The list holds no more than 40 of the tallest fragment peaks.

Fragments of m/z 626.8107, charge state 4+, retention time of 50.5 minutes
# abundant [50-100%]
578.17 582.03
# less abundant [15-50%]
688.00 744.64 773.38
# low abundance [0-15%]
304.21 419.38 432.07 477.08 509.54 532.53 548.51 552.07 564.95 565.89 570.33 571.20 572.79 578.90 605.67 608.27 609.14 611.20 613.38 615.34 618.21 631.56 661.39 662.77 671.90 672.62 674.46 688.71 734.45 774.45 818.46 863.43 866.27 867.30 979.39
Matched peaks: y(2) at 304.21, y(3) at 419.38, y(5) at 661.39, y(7) at 863.43, y(10)(2+) at 582.03, y(11)(2+) at 631.56, y(13)(2+) at 744.64, y(15)(3+) at 578.17, y(16)(3+) at 611.20, b(6) at 674.46, b(7) at 773.38, b(9)(2+) at 509.54, b(10)(2+) at 565.89, b(12)(2+) at 671.90, b(11)-H2O(2+) at 613.38, y(12)(2+) or y(18)(3+) at 688.00, b(7) iso1 at 774.45
Peptide: VKDTDDVPM(+15.99)ILVGNKSDLEDER, 0.99
Mods: oxidation on M9; Chemical formula: C104H174N28O41S; Theoretical neutral mass: 2503.2112 Da; Explained intensity: 68%; Cleavages seen: 10 of 21; Observed mass: 2503.214 Da; Order taken from the database: V1-D6, P8-M9, G13-K15, S16-D17, L18-E19, E21-R22

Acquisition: Sample source (organism): Magallana gigas. The sample: material: gill mitochondria. The digestion used trypsin. Peptide fragmentation: CID. Fragment m/z values are accurate only to about 0.5.